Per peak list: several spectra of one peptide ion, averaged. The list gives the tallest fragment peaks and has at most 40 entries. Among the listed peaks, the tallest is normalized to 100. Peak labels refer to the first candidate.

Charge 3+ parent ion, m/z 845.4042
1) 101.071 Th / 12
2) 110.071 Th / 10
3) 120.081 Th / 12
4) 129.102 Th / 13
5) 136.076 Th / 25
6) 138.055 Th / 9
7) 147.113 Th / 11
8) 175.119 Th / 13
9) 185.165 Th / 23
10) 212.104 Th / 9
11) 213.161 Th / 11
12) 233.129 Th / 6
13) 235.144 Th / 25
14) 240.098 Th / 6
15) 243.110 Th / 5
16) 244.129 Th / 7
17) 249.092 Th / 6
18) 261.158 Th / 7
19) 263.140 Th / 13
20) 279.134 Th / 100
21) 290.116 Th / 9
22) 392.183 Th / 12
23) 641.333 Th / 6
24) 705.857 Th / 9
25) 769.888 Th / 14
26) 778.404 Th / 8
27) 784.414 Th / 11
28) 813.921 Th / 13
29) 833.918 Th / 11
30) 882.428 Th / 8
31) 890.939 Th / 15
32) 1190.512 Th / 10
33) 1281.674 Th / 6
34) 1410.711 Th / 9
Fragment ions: [(279.13, "y2"), (263.14, "b2"), (392.18, "b3"), (784.41, "b6"), (1281.67, "b11"), (641.33, "b11^2+"), (1410.71, "b12"), (705.86, "b12^2+"), (769.89, "b13^2+"), (833.92, "b14^2+"), (890.94, "b15^2+"), (882.43, "b15-NH3^2+"), (235.14, "a2"), (243.11, "internal-QN"), (249.09, "internal-TM[Oxidation]"), (101.07, "imm. Q"), (110.07, "imm. H"), (136.08, "imm. Y")]
Candidate: YVEVHRPLSAEEQQNVQTM[Oxidation]PY 90%
Calculated monoisotopic mass: 2533.1907 Da; Protein match: Probable L,D-transpeptidase YnhG (ynhG, P76193); Protein positions: 248-268; Residues the ladder does not order: Y1-V2, V4-R6, P7-E11, V16-M19, P20-Y21

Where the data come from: Species sampled: Escherichia coli. Acquired with HCD fragmentation.